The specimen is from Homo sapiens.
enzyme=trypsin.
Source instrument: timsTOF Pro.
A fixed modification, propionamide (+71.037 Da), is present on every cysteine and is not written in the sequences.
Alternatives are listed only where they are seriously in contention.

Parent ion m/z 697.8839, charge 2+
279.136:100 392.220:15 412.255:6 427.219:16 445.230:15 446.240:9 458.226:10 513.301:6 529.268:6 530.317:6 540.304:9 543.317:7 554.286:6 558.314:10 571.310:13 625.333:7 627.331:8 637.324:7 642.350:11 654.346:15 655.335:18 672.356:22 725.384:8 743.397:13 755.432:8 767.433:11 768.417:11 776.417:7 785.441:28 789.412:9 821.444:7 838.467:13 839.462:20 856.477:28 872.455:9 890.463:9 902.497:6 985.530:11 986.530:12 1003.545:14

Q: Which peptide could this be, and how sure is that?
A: TLTEINIAFLPY
Confidence: 0.99

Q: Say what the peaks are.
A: 279.136: y2, 392.220: y3, 445.230: b4, 558.314: b5, 672.356: b6, 785.441: b7, 856.477: b8, 1003.545: b9, 427.219: b4-18, 540.304: b5-18, 654.346: b6-18, 655.335: b6-17, 767.433: b7-18, 768.417: b7-17, 838.467: b8-18, 985.530: b9-18, 530.317: a5, 412.255: internal-INIA, 446.240: internal-NIAF, 458.226: internal-TEIN, 986.530: b9-18 M+1

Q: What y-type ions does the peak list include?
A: y2 and y3.

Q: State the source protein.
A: Syntaxin-binding protein 1 (STXBP1, P61764), residues 129 to 140.

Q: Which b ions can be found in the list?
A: b4, b5, b6, b7, b8 and b9.

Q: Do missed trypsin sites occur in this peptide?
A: Zero missed sites.